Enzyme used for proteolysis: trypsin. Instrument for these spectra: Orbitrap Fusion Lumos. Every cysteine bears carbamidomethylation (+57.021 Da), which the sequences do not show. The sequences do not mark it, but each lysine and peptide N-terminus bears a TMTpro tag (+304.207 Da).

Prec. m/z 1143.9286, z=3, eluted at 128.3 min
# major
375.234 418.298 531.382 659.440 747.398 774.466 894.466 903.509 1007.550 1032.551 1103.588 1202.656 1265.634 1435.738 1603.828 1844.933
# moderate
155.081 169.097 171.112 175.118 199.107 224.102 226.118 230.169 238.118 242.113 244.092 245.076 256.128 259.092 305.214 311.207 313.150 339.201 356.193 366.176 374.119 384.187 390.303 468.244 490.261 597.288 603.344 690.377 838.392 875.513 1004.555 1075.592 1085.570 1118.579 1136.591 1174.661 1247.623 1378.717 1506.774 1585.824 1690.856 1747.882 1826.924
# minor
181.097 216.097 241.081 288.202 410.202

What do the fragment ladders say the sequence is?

Charge 3+ and m/z 1143.9286 put the neutral mass of the precursor at 3428.764 Da.

y-ion series, C-terminus onward, starting at 19.018 (water plus a proton):
y1 175.118: +156.100 = R
y2 288.202: +113.084 = L/I
y3 375.234: +87.032 = S
y4 490.261: +115.027 = D
y5 603.344: +113.083 = L/I
y6 690.377: +87.033 = S
y7 747.398: +57.021 = G
y8 894.466: +147.068 = F
y9 1007.550: +113.084 = L/I
y10 1136.591: +129.041 = E
y11 1265.634: +129.043 = E
y12 1378.717: +113.083 = L/I
y13 1435.738: +57.021 = G
y14 1506.774: +71.036 = A
y15 1603.828: +97.054 = P
y16 1690.856: +87.028 = S
y17 1747.882: +57.026 = G
y18 1844.933: +97.051 = P
From the last y ion up to MH+: 1584.84 = unidentified residues

b fragments, read from the N-terminus, starting with one proton (1.007):
b1 418.298: +417.291 = L/I with the terminal +304.21
b2 531.382: +113.084 = L/I
b3 659.440: +128.058 = Q
b4 774.466: +115.026 = D
b5 903.509: +129.043 = E
b6 1032.551: +129.042 = E
b7 1103.588: +71.037 = A
b8 1202.656: +99.068 = V
b? 1585.824: +383.168 = unidentified residues

From these steps alone: LLQDEEAV[gap 383.168]PGSPAGLEELFGSLDSLR. I and L are not distinguished.

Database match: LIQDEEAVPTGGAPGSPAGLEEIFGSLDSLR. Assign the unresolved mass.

PTGGA accounts for the 383.168 gap (calc. 383.180).
Calculated mass 3428.764 Da; observed 3428.764 Da.

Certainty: 0.99
Annotation: 155.081 int PG | 169.097 int AP | 171.112 int AV | 175.118 y1 | 181.097 int PT-H2O | 199.107 int PT | 216.097 int TGG | 224.102 int PGS-H2O | 226.118 int GAP | 238.118 int PTG-H2O | 241.081 int EE-H2O | 242.113 int PGS | 244.092 int QD | 245.076 int DE | 256.128 int PTG | 259.092 int EE | 288.202 y2 | 305.214 intact tag | 313.150 int PTGG | 339.201 int PAGL | 374.119 int DEE | 375.234 y3 | 384.187 int PTGGA | 390.303 a1 | 410.202 int PGSPA | 418.298 b1 | 468.244 int PAGLE | 490.261 y4 | 531.382 b2 | 597.288 int PAGLEE | 603.344 y5 | 659.440 b3 | 690.377 y6 | 747.398 y7 | 774.466 b4 | 875.513 a5 | 894.466 y8 | 903.509 b5 | 1004.555 a6 | 1007.550 y9 | 1032.551 b6 | 1075.592 a7 | 1085.570 b7-H2O | 1103.588 b7 | 1118.579 y10-H2O | 1136.591 y10 | 1174.661 a8 | 1202.656 b8 | 1247.623 y11-H2O | 1265.634 y11 | 1378.717 y12 | 1435.738 y13 | 1506.774 y14 | 1585.824 b13 | 1603.828 y15 | 1690.856 y16 | 1747.882 y17 | 1844.933 y18